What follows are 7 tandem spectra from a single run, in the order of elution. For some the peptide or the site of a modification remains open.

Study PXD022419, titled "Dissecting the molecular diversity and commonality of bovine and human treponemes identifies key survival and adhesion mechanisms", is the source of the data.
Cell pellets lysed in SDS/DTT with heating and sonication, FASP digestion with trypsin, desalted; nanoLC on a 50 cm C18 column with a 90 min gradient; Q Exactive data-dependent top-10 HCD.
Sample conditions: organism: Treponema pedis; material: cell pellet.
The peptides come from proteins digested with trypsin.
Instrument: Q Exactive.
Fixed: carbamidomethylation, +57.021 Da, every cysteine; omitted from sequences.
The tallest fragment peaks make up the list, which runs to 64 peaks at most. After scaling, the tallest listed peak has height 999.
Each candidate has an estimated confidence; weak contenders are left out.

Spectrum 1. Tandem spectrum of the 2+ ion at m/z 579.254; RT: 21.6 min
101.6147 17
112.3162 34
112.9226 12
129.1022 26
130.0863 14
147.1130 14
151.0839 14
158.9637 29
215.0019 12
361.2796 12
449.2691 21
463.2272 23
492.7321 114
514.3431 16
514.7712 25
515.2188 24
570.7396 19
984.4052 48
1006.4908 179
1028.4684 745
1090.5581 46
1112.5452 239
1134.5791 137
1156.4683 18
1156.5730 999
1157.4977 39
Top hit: unknown

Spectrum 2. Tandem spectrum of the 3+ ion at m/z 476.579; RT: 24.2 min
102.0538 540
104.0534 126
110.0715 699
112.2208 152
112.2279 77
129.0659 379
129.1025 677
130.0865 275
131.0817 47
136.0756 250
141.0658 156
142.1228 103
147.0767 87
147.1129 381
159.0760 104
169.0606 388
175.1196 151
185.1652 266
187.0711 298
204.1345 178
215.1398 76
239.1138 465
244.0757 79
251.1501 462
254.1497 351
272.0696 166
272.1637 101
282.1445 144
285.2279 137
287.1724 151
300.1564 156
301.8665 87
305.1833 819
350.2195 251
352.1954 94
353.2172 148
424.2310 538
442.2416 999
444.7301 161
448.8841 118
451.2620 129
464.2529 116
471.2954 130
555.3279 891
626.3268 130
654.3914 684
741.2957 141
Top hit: no confident match
Seems to contain ions of: EGIVIHTGK/2 at m/z 477.28, with y1 at 147.1129, b2 at 187.0711, y2 at 204.1345, b3 at 300.1564, y3 at 305.1833, y4 at 442.2416, y5 at 555.3279, y6 at 654.3914

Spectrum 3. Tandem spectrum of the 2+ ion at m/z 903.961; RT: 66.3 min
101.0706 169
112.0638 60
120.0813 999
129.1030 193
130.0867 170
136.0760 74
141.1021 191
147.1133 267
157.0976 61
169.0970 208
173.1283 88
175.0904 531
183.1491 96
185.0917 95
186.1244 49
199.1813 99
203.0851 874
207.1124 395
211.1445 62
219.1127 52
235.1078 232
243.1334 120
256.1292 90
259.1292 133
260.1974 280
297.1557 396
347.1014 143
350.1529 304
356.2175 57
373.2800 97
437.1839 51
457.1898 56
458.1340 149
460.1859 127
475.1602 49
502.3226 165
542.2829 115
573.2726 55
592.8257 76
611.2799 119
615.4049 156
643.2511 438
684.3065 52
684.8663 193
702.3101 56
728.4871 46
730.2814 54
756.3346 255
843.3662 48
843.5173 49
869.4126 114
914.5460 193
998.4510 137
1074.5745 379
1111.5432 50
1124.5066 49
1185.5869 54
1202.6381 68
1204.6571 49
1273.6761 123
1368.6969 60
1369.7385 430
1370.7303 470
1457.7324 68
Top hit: MAFSPAQCADIIEILK, 0.99
Formula: C80H131N19O24S2
Bonds covered: 14 of 15
Fragment assignments: immonium F at 120.0813, b2 at 203.0851, a2 at 175.0904, y12 at 1370.7303, int(PAQCAD) at 643.2511, int(PAQ) at 297.1557, int(FS-CO) at 207.1124, y9 at 1074.5745, b3 at 350.1529, y2 at 260.1974, y1 at 147.1133, int(FS) at 235.1078, int(PA) at 169.0970, y8 at 914.5460, y1-H2O at 129.1030, int(PA-CO) at 141.1021, y1-NH3 at 130.0867, immonium Q at 101.0706, y4 at 502.3226, y5 at 615.4049, int(CAD) at 347.1014, int(CADI) at 460.1859, y11 at 1273.6761, int(IE) at 243.1334, y3 at 373.2800, int(SP) at 185.0917, int(SPA) at 256.1292, y10-H2O++ at 592.8257, y10 at 1202.6381, int(SP-CO) at 157.0976, int(IIE) at 356.2175, int(AF) at 219.1127, b4 at 437.1839, int(QCAD) at 475.1602, y7 at 843.5173, y6 at 728.4871

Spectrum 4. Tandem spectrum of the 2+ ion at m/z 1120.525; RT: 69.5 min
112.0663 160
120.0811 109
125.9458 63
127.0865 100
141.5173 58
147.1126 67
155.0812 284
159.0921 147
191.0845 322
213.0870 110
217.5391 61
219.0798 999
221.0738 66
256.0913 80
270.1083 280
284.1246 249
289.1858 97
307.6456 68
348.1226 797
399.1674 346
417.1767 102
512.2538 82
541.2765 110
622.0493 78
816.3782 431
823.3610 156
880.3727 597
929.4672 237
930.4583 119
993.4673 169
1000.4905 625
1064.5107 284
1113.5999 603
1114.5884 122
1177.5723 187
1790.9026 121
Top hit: M[+15.9949]AEFGPDWIIALGGGSAM[+15.9949]DAAK, 0.90
Formula: C98H150N24O32S2
Bonds covered: 7 of 21
Fragment assignments: b2 at 219.0798, b3 at 348.1226, int(PDW) at 399.1674, a2 at 191.0845, b2-CH4SO at 155.0812, y12 at 1064.5107, int(GPD) at 270.1083, b3-CH4SO at 284.1246, y11-CH4SO at 929.4672, y11 at 993.4673, y9 at 823.3610, immonium W at 159.0921, int(PD) at 213.0870, immonium F at 120.0811, int(FGPD) at 417.1767, y3 at 289.1858, int(PDWI) at 512.2538, y1 at 147.1126

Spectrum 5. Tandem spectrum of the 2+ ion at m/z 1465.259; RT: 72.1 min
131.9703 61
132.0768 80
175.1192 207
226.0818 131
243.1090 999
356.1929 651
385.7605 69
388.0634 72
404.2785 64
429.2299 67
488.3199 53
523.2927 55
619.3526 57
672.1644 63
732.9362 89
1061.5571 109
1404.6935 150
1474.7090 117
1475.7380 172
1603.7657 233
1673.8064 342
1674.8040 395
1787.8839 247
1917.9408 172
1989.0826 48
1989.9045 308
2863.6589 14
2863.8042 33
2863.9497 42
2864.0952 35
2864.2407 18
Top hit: NQILSNTGIAMLAQANNNSQQVMSLLR, 0.90
Formula: C121H209N39O41S2
Bonds covered: 9 of 26
Fragment assignments: b2 at 243.1090, b3 at 356.1929, y15 M+1 at 1674.8040, y15 at 1673.8064, y1 at 175.1192, y17 at 1917.9408, b2-NH3 at 226.0818, y13 at 1474.7090, y9 at 1061.5571, y5 at 619.3526, y4 at 488.3199

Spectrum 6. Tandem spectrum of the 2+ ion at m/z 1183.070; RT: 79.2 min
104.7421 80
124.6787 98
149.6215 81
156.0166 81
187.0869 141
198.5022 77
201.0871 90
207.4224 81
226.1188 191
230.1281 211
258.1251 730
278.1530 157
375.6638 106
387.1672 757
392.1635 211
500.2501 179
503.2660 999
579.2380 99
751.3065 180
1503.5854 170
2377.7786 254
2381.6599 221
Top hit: AWEILAEDAPMYIMDIPQMK, 0.90
Formula: C107H165N23O31S3
Bonds covered: 5 of 19
Fragment assignments: y4 at 503.2660, b3 at 387.1672, b2 at 258.1251, a2 at 230.1281, int(PMY) at 392.1635, int(PQ) at 226.1188, b4 at 500.2501, y2 at 278.1530, int(AE) at 201.0871

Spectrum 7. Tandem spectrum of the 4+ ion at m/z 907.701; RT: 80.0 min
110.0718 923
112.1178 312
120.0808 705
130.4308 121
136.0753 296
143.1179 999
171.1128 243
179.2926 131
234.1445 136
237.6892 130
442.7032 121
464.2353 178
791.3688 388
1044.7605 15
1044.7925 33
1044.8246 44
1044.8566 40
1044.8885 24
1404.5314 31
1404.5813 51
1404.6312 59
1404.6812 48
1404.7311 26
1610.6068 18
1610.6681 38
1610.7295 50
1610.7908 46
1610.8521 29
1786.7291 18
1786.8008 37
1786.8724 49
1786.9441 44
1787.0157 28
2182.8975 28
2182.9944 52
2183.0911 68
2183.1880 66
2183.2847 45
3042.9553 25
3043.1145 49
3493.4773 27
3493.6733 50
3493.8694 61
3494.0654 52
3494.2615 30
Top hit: GLIDDGIHPPTMYFPLIVHEALMFEPTETESK, 0.60 / something unlisted, 0.40
Fragment assignments: a2 at 143.1179, immonium H at 110.0718, immonium F at 120.0808, y7 at 791.3688, immonium Y at 136.0753, b2 at 171.1128, y4 at 464.2353, y2 at 234.1445